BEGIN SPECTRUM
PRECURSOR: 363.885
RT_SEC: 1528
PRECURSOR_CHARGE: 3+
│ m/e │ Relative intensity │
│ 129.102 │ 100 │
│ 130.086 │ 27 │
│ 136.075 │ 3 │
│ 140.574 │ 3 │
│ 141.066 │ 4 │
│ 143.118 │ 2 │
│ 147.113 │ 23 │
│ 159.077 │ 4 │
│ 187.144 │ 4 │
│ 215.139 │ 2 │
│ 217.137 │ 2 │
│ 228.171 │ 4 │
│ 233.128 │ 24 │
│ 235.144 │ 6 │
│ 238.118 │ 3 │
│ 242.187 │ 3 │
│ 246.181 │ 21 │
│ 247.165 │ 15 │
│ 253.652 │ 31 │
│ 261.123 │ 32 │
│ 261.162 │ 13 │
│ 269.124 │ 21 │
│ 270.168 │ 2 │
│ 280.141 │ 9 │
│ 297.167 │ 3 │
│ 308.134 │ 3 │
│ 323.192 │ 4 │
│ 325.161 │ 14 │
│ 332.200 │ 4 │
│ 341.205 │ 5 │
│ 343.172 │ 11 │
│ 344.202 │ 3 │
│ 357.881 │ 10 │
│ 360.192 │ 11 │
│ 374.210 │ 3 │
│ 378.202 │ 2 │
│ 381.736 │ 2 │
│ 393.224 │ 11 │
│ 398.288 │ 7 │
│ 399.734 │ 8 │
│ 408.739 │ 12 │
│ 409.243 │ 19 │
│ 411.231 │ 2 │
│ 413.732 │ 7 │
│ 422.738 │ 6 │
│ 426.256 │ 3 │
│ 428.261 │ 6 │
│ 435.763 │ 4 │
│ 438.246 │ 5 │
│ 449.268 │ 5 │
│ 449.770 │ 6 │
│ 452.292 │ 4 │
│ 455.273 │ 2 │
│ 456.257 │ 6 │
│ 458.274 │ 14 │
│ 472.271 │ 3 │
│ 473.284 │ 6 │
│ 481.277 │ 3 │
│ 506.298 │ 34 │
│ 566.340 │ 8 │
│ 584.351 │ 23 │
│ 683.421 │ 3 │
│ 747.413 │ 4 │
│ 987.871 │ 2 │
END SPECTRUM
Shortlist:
1. (cam)-ERLKPYVK (80%)
2. E(cam)RLKPYVK (10%)
These differ only in where the modification sits.
Peak identities (first sequence):
129.10 → y1-H2O
506.30 → y4
261.12 → internal-PY
253.65 → y4++
130.09 → y1-NH3
233.13 → internal-PY-CO
147.11 → y1
584.35 → b4
246.18 → y2
409.24 → y3
325.16 → b2-H2O
360.19 → internal-PYV
343.17 → b2
357.88 → precursor-H2O+++
566.34 → b4-H2O
413.73 → b6-H2O++
398.29 → internal-RLK
428.26 → a3
456.26 → b3
422.74 → b6++
341.21 → b5++
438.25 → b3-H2O
332.20 → b5-H2O++
159.08 → a1
452.29 → y7++
228.17 → y2-H2O
136.08 → Imm-Y
472.27 → b7++
242.19 → internal-LK

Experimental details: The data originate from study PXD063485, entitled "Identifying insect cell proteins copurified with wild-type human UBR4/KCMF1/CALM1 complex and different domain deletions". organism=Trichoplusia ni. Recorded for this sample: strain: High Five cells; material: purified recombinant human UBR4/KCMF1/CALM1 complex with copurified insect proteins; extract: HisTrap affinity and size-exclusion purification. The sample was digested using trypsin. Instrument = Orbitrap Exploris 480; fragmentation = HCD.